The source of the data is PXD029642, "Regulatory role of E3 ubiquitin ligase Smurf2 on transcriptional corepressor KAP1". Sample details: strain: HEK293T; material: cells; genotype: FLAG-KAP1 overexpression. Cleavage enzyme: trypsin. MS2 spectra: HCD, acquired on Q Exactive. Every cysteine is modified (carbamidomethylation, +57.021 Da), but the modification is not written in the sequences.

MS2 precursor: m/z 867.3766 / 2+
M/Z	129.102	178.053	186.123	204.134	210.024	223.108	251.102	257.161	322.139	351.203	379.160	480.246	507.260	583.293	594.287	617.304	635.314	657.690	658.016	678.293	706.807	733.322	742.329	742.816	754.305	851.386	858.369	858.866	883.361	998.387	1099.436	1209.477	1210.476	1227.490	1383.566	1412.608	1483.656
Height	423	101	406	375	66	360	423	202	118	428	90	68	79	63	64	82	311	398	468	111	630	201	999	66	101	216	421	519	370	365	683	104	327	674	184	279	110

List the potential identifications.
SYAGKQTDECNEFGK [99%]

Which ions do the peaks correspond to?
204.134 y2, 351.203 y3, 480.246 y4, 594.287 y5, 883.361 y7, 998.387 y8, 1099.436 y9, 1227.490 y10, 678.293 y11^2+, 1412.608 y12, 706.807 y12^2+, 1483.656 y13, 742.329 y13^2+, 251.102 b2, 322.139 b3, 379.160 b4, 507.260 b5, 635.314 b6, 851.386 b8, 129.102 y1-H2O, 186.123 y2-H2O, 1209.477 y10-H2O, 1210.476 y10-NH3, 733.322 y13-H2O^2+, 617.304 b6-H2O, 223.108 a2, 858.369 p-H2O^2+, 858.866 p-NH3^2+, 257.161 int KQ